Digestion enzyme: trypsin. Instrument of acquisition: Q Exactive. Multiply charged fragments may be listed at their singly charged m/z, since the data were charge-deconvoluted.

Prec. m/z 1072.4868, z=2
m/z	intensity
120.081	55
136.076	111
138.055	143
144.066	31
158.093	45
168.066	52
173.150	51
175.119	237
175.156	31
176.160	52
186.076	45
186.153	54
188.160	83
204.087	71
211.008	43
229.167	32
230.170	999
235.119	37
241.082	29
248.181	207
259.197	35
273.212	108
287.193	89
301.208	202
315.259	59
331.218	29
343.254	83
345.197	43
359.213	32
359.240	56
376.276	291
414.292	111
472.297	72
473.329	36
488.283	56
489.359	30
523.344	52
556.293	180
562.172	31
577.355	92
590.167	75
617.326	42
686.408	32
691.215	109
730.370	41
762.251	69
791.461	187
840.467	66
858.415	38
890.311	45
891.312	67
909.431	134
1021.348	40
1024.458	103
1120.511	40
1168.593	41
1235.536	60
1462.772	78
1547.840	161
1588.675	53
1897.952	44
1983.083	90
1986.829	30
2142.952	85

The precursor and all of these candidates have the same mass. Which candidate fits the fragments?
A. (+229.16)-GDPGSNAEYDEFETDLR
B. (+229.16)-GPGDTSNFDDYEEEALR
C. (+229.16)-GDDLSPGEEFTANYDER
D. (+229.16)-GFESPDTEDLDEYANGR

Option B.

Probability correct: 0.99
Ions assigned:
* 120.081 = imm. F
* 136.076 = imm. Y
* 158.093 = y1-NH3
* 175.119 = y1
* 230.170 = tag ion
* 259.197 = a1
* 287.193 = b1
* 359.240 = y3
* 488.283 = y4
* 556.293 = b4
* 617.326 = y5
* 858.415 = b7
* 909.431 = y7
* 1024.458 = y8
* 1120.511 = b9
* 1235.536 = b10
* 1588.675 = y13